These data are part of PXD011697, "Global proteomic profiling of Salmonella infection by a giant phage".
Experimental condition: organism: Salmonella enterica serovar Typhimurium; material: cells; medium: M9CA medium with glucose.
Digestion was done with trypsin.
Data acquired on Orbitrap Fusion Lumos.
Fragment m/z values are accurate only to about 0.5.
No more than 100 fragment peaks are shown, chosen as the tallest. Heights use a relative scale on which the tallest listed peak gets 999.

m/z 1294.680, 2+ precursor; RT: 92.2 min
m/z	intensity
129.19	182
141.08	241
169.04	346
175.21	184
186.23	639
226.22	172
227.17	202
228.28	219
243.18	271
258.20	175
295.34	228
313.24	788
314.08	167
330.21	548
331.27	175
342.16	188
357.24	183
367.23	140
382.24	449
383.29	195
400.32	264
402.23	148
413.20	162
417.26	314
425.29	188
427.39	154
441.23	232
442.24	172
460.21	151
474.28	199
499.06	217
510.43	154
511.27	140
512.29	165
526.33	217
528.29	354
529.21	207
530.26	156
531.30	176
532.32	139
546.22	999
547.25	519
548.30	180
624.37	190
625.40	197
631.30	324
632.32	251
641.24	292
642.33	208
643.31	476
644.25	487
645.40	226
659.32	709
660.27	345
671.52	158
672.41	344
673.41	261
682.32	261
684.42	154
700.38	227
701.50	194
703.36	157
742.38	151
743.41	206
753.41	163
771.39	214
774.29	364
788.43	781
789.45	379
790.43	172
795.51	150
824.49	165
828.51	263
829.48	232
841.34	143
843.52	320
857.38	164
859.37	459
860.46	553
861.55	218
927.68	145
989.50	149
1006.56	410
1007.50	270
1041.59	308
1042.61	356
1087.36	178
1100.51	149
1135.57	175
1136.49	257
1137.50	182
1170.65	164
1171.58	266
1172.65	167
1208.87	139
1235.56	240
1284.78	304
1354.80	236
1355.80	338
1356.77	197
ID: SGK[Carbamidomethyl]SELEAFEVALENVRPTVEVK - tentative; [Carbamidomethyl]-SGKSELEAFEVALENVRPTVEVK - doubtful
These differ only in where the modification sits.
Annotation (top candidate): y1-H2O = 129.19; y2-H2O = 228.28; b3-NH3 = 313.24; b3 = 330.21; y3-H2O = 357.24; b4 = 417.26; y4 = 474.28; b5-H2O = 528.29; b5 = 546.22; b6 = 659.32; b6 isotope = 660.27; y6 = 672.41; b7-NH3 = 771.39; b7 = 788.43; b7 isotope = 789.45; y7 = 828.51; b8-H2O = 841.34; b8 = 859.37; y8 = 927.68; b9-NH3 = 989.50; b9 = 1006.56; b9 isotope = 1007.50; y9 = 1041.59; b10 = 1135.57; y10 = 1170.65; y12 = 1354.80